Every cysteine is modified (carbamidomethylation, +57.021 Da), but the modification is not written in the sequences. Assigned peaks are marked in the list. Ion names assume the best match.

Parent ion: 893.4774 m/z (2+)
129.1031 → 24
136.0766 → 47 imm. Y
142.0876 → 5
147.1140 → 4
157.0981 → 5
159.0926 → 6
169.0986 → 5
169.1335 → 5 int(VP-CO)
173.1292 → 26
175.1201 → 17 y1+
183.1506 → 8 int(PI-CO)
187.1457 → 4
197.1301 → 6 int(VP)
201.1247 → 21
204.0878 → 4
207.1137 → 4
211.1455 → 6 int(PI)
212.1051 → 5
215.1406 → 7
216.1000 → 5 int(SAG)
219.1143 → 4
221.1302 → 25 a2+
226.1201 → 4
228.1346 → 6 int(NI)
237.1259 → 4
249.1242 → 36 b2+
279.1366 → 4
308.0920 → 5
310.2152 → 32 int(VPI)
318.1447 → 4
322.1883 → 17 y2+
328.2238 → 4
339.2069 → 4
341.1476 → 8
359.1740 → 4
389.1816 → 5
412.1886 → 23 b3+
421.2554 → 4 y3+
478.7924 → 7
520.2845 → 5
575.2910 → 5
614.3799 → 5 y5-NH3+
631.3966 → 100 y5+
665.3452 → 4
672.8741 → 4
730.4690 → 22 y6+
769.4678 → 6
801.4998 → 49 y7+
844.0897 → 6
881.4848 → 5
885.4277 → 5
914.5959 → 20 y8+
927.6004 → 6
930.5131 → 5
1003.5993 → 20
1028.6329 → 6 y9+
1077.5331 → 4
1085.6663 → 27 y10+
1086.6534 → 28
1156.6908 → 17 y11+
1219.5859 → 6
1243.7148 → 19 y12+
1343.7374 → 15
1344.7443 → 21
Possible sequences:
  TFYMSAGNIAVPIVFR: very strong
Modifications: none | Monoisotopic mass: 1784.9284 Da | Backbone bonds with an ion: 13 of 15 | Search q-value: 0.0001 | Taxon: Ixodes scapularis | Observed mass: 1784.940 Da | Order not fixed by the main ion series: T1-F2, P12-I13

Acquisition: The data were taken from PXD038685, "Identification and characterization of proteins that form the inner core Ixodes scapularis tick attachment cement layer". Species in the dataset: Ixodes scapularis and Oryctolagus cuniculus. Sample details: extract: urea protein extract, trypsin digest. Protein cleavage by trypsin. Acquired on Q Exactive HF.